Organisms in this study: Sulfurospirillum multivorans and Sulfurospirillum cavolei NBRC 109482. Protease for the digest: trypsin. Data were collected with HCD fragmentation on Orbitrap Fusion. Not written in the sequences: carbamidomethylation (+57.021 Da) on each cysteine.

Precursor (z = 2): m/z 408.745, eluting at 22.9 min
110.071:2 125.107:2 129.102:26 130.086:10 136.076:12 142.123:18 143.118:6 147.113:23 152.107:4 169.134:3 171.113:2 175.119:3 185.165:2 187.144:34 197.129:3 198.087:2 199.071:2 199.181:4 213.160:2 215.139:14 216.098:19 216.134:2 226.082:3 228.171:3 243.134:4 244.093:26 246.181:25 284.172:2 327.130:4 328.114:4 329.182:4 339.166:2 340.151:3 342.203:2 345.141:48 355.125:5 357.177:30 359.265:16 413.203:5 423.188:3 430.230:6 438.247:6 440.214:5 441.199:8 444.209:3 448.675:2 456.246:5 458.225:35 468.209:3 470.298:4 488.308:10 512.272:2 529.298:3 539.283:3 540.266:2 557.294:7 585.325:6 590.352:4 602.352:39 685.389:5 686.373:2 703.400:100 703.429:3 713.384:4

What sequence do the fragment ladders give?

The neutral mass of the precursor (m/z 408.745, 2+) is 815.475 Da.

The y-ion series, read from the C-terminus, with a start of 19.018 (water plus a proton):
y1 147.113: +128.095 = K
y2 246.181: +99.068 = V
y3 359.265: +113.084 = L/I
y4 488.308: +129.043 = E
y5 602.352: +114.044 = N
y6 703.400: +101.048 = T
Spacing between the final y ion and MH+: 113.08 = L/I

For the b series, read from the N-terminus and start from a proton (1.007):
b2 215.139: +214.132 = perhaps L/I + T (order unknown)
b3 329.182: +114.043 = N
b4 458.225: +129.043 = E
Going from the last b ion to the whole peptide (MH+ minus water): 340.25 = an open gap

The spectrum is assigned to ITNELVK, calculated mass 815.475 Da. Telling L from I takes more than these masses.

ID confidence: 0.99
Fragment matches: {"y6+": 703.400, "int(TNE)": 345.141, "y5+": 602.352, "b4+": 458.225, "a2+": 187.144, "int(NEL)": 357.177, "y1-H2O+": 129.102, "int(NE)": 244.093, "y2+": 246.181, "y1+": 147.113, "int(TN)": 216.098, "y3+": 359.265, "b2+": 215.139, "y1-NH3+": 130.086, "y4+": 488.308, "b4-NH3+": 441.199, "a4+": 430.230, "y5-NH3+": 585.325, "b4-H2O+": 440.214, "int(NELV)": 456.246, "y6-H2O+": 685.389, "b3+": 329.182, "int(EL)": 243.134, "int(TNE-H2O)": 327.130, "y4-H2O+": 470.298, "int(NE-H2O)": 226.082, "y2-H2O+": 228.171, "b2-H2O+": 197.129, "int(NEL-H2O)": 339.166, "int(TN-H2O)": 198.087, "y6-NH3+": 686.373, "int(ELV)": 342.203, "int(LV-CO)": 185.165, "int(LV)": 213.160}